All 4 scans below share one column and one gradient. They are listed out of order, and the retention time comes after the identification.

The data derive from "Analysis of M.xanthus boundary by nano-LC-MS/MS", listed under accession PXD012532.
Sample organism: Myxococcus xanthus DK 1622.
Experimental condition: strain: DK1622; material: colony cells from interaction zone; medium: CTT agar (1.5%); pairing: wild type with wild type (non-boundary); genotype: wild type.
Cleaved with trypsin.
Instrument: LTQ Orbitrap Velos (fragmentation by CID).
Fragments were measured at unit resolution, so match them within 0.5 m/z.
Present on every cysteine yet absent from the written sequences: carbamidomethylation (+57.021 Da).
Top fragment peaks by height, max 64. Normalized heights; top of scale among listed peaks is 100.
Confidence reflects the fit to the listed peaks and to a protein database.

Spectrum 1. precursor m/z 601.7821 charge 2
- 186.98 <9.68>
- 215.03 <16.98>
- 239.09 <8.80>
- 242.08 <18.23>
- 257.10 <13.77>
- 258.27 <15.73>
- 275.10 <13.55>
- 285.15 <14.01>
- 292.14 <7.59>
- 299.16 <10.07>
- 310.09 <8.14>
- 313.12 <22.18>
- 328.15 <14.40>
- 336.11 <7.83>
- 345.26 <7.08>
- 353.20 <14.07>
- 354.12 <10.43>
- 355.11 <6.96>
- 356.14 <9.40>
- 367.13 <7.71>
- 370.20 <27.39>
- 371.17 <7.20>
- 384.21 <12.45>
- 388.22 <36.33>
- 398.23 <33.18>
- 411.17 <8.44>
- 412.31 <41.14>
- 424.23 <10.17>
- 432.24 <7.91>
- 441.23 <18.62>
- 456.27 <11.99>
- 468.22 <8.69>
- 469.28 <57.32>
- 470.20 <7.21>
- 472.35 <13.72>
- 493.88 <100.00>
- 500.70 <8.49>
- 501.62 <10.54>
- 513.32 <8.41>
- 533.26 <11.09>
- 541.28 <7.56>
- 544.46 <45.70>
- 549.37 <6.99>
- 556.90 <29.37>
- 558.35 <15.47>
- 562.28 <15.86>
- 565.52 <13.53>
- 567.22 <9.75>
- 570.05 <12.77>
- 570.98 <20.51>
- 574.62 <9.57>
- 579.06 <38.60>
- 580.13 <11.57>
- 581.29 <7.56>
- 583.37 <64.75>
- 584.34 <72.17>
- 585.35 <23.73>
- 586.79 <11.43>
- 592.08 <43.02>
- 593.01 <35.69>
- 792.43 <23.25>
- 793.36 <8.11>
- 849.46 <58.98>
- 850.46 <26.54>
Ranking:
* DTHGGMATTVGR, 0.99
Assignments: 493.88 = y(10)++, 849.46 = y(9)+, 544.46 = y(11)++, 850.46 = y(9)+ isotope, 792.43 = y(8)+, 313.12 = y(3)-H2O+, 533.26 = y(5)+, 468.22 = b(5)+, 411.17 = b(4)+, 793.36 = y(8)+ isotope, 432.24 = y(4)+, 336.11 = b(3)-H2O+
Recorded at 36.3 min

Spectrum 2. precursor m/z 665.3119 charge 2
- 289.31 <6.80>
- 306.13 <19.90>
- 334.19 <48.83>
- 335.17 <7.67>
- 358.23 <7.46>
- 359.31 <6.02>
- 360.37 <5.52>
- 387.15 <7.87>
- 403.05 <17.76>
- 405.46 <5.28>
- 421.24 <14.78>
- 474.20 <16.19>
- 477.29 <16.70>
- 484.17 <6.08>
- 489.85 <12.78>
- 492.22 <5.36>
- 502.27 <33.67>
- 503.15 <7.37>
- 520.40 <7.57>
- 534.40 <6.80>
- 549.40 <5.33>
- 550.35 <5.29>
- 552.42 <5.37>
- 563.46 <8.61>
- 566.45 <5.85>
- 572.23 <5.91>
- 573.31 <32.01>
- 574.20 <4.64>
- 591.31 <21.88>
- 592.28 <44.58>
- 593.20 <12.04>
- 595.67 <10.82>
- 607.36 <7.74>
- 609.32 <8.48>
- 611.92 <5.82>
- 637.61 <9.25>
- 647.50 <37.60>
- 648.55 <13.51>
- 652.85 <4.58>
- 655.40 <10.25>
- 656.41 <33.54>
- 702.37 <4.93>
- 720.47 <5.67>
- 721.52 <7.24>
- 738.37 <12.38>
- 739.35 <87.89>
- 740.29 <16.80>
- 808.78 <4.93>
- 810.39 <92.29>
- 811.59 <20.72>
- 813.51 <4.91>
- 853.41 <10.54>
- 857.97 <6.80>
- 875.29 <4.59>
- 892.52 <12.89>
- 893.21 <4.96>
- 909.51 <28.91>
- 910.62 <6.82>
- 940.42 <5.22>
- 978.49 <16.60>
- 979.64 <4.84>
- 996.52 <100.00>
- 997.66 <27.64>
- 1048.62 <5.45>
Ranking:
* FWSVAFDSTNR, 0.99
Assignments: 996.52 = y(9)+, 810.39 = y(7)+, 739.35 = y(6)+, 334.19 = b(2)+, 592.28 = y(5)+, 502.27 = b(4)-H2O+, 656.41 = prec-H2O++, 573.31 = b(5)-H2O+, 909.51 = y(8)+, 997.66 = y(9)+ isotope, 591.31 = b(5)+, 811.59 = y(7)+ isotope, 306.13 = a(2)+, 403.05 = b(3)-H2O+, 740.29 = y(6)+ isotope, 477.29 = y(4)+, 978.49 = y(9)-H2O+, 421.24 = b(3)+, 892.52 = y(8)-NH3+, 489.85 = y(9)-H2O++, 738.37 = b(6)+, 593.20 = y(5)+ isotope, 853.41 = b(7)+, 520.40 = b(4)+, 503.15 = b(4)-H2O+ isotope, 910.62 = y(8)+ isotope, 289.31 = y(2)+, 720.47 = b(6)-H2O+, 492.22 = a(4)+, 940.42 = b(8)+, 979.64 = y(9)-H2O+ isotope
Recorded at 77.5 min

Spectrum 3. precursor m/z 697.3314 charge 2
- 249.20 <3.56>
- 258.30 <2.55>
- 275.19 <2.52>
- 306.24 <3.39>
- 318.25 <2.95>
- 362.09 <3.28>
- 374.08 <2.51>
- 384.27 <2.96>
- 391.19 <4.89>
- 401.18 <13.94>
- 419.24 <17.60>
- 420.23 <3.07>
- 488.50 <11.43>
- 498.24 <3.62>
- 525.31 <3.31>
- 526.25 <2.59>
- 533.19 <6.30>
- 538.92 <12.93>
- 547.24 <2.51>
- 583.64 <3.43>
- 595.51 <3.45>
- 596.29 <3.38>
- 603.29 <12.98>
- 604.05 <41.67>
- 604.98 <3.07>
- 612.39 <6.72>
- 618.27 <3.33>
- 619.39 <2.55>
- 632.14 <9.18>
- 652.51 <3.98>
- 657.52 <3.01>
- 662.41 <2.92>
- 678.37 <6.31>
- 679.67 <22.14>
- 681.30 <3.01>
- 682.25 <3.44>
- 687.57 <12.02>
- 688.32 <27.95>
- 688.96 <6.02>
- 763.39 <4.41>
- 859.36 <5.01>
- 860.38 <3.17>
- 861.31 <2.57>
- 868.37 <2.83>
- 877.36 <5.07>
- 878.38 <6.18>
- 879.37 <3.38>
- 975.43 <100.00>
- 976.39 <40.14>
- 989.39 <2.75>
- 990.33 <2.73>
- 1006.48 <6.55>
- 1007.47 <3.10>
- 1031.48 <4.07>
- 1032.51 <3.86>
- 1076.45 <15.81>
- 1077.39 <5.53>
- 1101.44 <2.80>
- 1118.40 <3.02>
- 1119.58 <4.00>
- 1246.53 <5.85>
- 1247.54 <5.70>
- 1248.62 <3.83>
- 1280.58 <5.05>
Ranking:
* IGFTPDTEEEQK, 0.99
Assignments: 975.43 = y(8)+, 976.39 = y(8)+ isotope, 688.32 = prec-H2O++, 419.24 = b(4)+, 1076.45 = y(9)+, 401.18 = b(4)-H2O+, 603.29 = a(6)+ or y(10)-H2O++, 538.92 = y(9)++, 488.50 = y(8)++, 612.39 = y(10)++, 533.19 = y(4)+, 878.38 = y(7)+, 1247.54 = b(11)+, 1077.39 = y(9)+ isotope, 1280.58 = y(11)+, 391.19 = a(4)+, 763.39 = y(6)+, 1119.58 = b(10)+, 1248.62 = b(11)+ isotope, 498.24 = b(5)-H2O+, 879.37 = y(7)+ isotope, 420.23 = b(4)+ isotope, 318.25 = b(3)+, 662.41 = y(5)+, 1101.44 = b(10)-H2O+, 275.19 = y(2)+
Recorded at 52.5 min

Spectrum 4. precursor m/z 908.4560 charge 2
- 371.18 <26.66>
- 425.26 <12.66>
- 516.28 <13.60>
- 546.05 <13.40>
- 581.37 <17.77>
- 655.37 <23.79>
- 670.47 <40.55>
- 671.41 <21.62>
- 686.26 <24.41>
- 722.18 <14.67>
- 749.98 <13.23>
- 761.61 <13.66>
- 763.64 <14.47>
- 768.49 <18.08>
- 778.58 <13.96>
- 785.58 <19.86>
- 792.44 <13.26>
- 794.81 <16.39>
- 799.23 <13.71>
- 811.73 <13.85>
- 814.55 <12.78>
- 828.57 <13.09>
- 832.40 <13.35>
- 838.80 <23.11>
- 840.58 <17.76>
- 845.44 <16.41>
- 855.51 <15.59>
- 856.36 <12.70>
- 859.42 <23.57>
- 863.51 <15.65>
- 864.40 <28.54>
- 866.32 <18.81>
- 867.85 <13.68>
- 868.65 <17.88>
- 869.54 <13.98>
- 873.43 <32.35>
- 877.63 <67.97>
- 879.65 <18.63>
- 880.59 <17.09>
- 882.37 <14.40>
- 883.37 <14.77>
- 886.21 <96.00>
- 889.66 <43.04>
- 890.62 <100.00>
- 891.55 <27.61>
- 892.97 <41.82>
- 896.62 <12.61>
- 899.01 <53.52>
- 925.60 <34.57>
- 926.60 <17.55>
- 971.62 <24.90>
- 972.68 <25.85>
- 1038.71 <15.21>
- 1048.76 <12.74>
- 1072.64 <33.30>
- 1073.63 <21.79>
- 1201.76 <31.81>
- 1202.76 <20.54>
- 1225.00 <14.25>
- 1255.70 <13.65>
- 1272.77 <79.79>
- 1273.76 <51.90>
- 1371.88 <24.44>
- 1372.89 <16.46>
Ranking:
* EMLAVAETWDNGKPVR, 0.99
Assignments: 1272.77 = y(11)+, 899.01 = prec-H2O++, 1273.76 = y(11)+ isotope, 670.47 = y(6)+, 1072.64 = y(9)+, 1201.76 = y(10)+, 971.62 = y(8)+, 1371.88 = y(12)+, 1073.63 = y(9)+ isotope, 671.41 = y(6)+ isotope, 1202.76 = y(10)+ isotope, 785.58 = y(7)+, 768.49 = y(7)-NH3+, 1372.89 = y(12)+ isotope, 845.44 = b(8)+, 722.18 = y(13)++, 778.58 = y(14)++, 1255.70 = y(11)-NH3+
Recorded at 108.4 min